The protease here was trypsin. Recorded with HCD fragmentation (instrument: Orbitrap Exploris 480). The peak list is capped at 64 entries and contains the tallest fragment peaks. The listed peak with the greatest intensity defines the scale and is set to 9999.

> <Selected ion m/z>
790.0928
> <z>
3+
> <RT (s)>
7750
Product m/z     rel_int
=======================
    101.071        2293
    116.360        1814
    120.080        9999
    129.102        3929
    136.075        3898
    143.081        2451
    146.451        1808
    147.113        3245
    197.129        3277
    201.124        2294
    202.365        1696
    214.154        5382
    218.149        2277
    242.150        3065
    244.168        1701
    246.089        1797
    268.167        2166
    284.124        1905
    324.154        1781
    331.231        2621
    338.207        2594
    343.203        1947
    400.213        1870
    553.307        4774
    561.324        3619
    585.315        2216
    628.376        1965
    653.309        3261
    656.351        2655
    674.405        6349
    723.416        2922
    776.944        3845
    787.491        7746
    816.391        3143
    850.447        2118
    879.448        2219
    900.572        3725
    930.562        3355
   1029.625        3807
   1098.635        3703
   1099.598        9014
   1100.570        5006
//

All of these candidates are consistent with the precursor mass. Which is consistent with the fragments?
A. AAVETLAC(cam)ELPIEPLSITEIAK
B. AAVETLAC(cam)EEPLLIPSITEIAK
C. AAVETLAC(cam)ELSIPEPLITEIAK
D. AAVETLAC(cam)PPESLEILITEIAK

D fits best.

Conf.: confident, 99%
Peak annotations: y_1-H2O+ (129.10), b_2+ (143.08), y_1+ (147.11), y_2-NH3+ (201.12), a_3+ (214.15), y_2+ (218.15), b_3+ (242.15), internal PPE (324.15), y_3+ (331.23), y_5+ (561.32), b_6+ (585.32), internal PPESLE (653.31), b_7+ (656.35), y_6+ (674.41), y_14++ (776.94), y_7+ (787.49), b_8+ (816.39), y_8+ (900.57), y_9+ (1029.63)